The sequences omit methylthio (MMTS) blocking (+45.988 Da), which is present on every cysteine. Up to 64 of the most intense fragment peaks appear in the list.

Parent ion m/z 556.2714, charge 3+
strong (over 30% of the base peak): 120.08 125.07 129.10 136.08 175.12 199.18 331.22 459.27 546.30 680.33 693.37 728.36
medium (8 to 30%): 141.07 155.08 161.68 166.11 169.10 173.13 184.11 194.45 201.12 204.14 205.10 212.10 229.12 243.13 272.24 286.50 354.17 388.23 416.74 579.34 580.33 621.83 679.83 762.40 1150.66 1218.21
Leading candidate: NPPGFGFVEFEDRR
Probability correct: 0.90
Mods: none; Chemical formula: C76H107N21O22; Mass error: +1.4 ppm; Matched intensity: 38%; Cleavages seen: 4 of 13; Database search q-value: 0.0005; Protein's organism: Diaphorina citri; Measured neutral mass: 1665.792 Da; Residues whose order the peaks leave open: N1-P2, G4-D12
Identified fragments:
- 120.08: F immonium
- 166.11: y2²⁺
- 175.12: y1
- 184.11: a2
- 212.10: b2
- 331.22: y2
- 679.83: y11²⁺
- 680.33: y11²⁺ M+1
- 728.36: y12²⁺

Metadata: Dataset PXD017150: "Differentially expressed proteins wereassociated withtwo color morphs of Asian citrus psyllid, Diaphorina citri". The origin of the sample is Diaphorina citri. Digestion: trypsin. Which instrument? Q Exactive.